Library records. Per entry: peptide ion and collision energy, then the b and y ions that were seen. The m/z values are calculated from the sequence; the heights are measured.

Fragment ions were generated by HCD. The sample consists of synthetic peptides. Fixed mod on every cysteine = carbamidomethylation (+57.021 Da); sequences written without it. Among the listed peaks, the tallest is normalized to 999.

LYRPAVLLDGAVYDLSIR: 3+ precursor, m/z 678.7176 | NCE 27
    175.119 71 (y1)
    277.155 9 (b2)
    288.203 46 (y2)
    350.711 15 (b6^2)
    375.235 108 (y3)
    383.708 34 (y6^2)
    407.253 82 (b7^2)
    433.256 45 (b3)
    463.795 92 (b8^2)
    488.319 165 (y4)
    521.308 91 (b9^2)
    549.819 262 (b10^2)
    585.338 252 (b11^2)
    601.346 15 (b5)
    603.346 317 (y5)
    634.872 41 (b12^2)
    700.414 233 (b6)
    766.409 999 (y6)
    813.498 330 (b7)
    865.478 351 (y7)
    926.582 95 (b8)
    936.515 67 (y8)
    993.536 182 (y9)
    1041.609 62 (b9)
    1098.631 69 (b10)
    1108.563 191 (y10)
    1169.668 251 (b11)
    1221.647 32 (y11)
    1268.736 62 (b12)

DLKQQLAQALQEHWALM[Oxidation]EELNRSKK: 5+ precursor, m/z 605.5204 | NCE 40
    147.113 999 (y1)
    229.118 400 (b2)
    249.161 84 (y6^3)
    275.208 72 (y2)
    357.213 91 (b3)
    485.272 327 (b4)
    596.302 326 (y14^3)
    613.330 757 (b5)
    632.384 215 (y5)
    700.362 96 (y17^3)
    726.414 110 (b6)
    745.468 204 (y6)
    760.898 108 (y12^2)
    829.428 105 (y13^2)
    874.510 153 (y7)
    1003.553 187 (y8)
    1150.589 99 (y9)

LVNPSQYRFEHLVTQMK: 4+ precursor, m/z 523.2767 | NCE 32
    136.075 223 (imm. Y)
    147.113 279 (y1)
    213.160 448 (b2)
    278.153 144 (y2)
    327.203 32 (b3)
    360.210 32 (y6^2)
    406.212 41 (y3)
    428.739 99 (y7^2)
    507.260 300 (y4)
    556.284 49 (y13^3)
    588.635 999 (y14^3)
    606.328 367 (y5)
    626.649 300 (y15^3)
    686.344 95 (b11^2)
    719.412 242 (y6)
    726.377 138 (y11^2)
    790.406 257 (y12^2)
    833.922 423 (y13^2)
    856.471 42 (y7)
    882.448 350 (y14^2)
    939.470 37 (y15^2)

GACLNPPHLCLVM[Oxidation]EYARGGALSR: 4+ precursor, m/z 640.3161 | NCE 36
    129.066 243 (b2)
    175.119 189 (y1)
    289.096 541 (b3)
    475.762 167 (y9^2)
    480.740 22 (b9^2)
    516.224 34 (b5)
    540.283 79 (y10^2)
    560.315 141 (y6)
    613.801 95 (y11^2)
    616.978 389 (y16^3)
    649.329 240 (y17^3)
    663.335 83 (y12^2)
    681.680 999 (y18^3)
    719.695 47 (y19^3)
    719.877 70 (y13^2)
    799.893 340 (y14^2)
    856.435 361 (y15^2)
    924.964 160 (y16^2)
    950.517 27 (y9)
    973.490 231 (y17^2)
    1022.017 86 (y18^2)
    1079.559 29 (y10)

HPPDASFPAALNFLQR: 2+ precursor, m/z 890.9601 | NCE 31
    175.119 37 (y1)
    235.119 285 (b2)
    303.178 3 (y2)
    332.172 3 (b3)
    416.262 5 (y3)
    447.199 13 (b4)
    460.717 3 (b9^2)
    515.296 9 (y9^2)
    518.236 21 (b5)
    563.330 5 (y4)
    677.373 18 (y5)
    683.333 3 (b13^2)
    752.336 17 (b7)
    773.904 42 (y14^2)
    790.457 14 (y6)
    822.431 999 (y15^2)
    849.389 3 (b8)
    861.494 19 (y7)
    932.531 14 (y8)
    991.463 5 (b10)
    1029.584 254 (y9)
    1104.547 4 (b11)
    1176.652 50 (y10)
    1218.590 4 (b12)
    1263.684 53 (y11)
    1334.722 60 (y12)
    1449.749 49 (y13)
    1546.801 117 (y14)
    1643.854 10 (y15)

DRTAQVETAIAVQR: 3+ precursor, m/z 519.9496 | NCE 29
    175.119 84 (y1)
    201.627 7 (y3^2)
    237.145 9 (y4^2)
    272.135 18 (b2)
    286.643 126 (b5^2)
    293.687 80 (y5^2)
    303.178 107 (y2)
    329.206 7 (y6^2)
    336.177 67 (b6^2)
    373.183 10 (b3)
    379.730 22 (y7^2)
    400.698 92 (b7^2)
    402.246 392 (y3)
    444.220 84 (b4)
    451.222 179 (b8^2)
    473.283 999 (y4)
    486.741 55 (b9^2)
    543.283 18 (b10^2)
    572.279 550 (b5)
    578.801 14 (b11^2)
    586.367 707 (y5)
    628.336 5 (b12^2)
    657.404 293 (y6)
    671.347 398 (b6)
    758.452 452 (y7)
    800.390 225 (b7)
    887.495 112 (y8)
    901.437 89 (b8)
    972.474 249 (b9)
    986.563 20 (y9)
    1085.559 17 (b10)
    1156.596 10 (b11)

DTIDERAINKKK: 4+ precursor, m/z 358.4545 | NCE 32
    147.113 410 (y1)
    217.082 258 (b2)
    275.208 359 (y2)
    329.542 267 (y8^3)
    367.884 238 (y9^3)
    403.303 79 (y3)
    493.809 309 (y8^2)
    517.346 155 (y4)
    551.322 999 (y9^2)

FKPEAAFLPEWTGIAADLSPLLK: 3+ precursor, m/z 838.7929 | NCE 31
    147.113 66 (y1)
    260.197 76 (y2)
    276.171 112 (b2)
    373.281 17 (y3)
    470.334 598 (y4)
    501.276 21 (b9^2)
    557.366 250 (y5)
    565.798 22 (b10^2)
    599.856 14 (y12^2)
    644.340 257 (b6)
    658.837 42 (b11^2)
    670.450 225 (y6)
    692.895 24 (y13^2)
    709.361 46 (b12^2)
    737.872 59 (b13^2)
    757.417 140 (y14^2)
    785.477 412 (y7)
    791.409 101 (b7)
    794.414 29 (b14^2)
    805.943 72 (y15^2)
    856.514 700 (y8)
    904.493 447 (b8)
    927.551 999 (y9)
    1040.635 135 (y10)
    1097.656 560 (y11)
    1130.588 302 (b10)
    1198.704 256 (y12)
    1316.667 67 (b11)
    1384.783 69 (y13)
    1417.715 29 (b12)
    1474.737 84 (b13)
    1610.879 29 (y15)

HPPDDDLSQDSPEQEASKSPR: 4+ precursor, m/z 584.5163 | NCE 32
    175.119 64 (y1)
    235.119 84 (b2)
    272.172 92 (y2)
    359.204 188 (y3)
    376.860 199 (y10^3)
    405.870 44 (y11^3)
    439.188 57 (b8^2)
    451.738 82 (y8^2)
    516.259 71 (y9^2)
    562.226 95 (b5)
    564.786 999 (y10^2)
    574.331 131 (y5)
    608.302 511 (y11^2)
    645.368 173 (y6)
    665.815 697 (y12^2)
    677.253 861 (b6)
    729.845 205 (y13^2)
    773.361 187 (y14^2)
    774.410 164 (y7)
    790.337 594 (b7)
    877.369 107 (b8)
    902.469 146 (y8)
    1031.512 67 (y9)
    1128.564 116 (y10)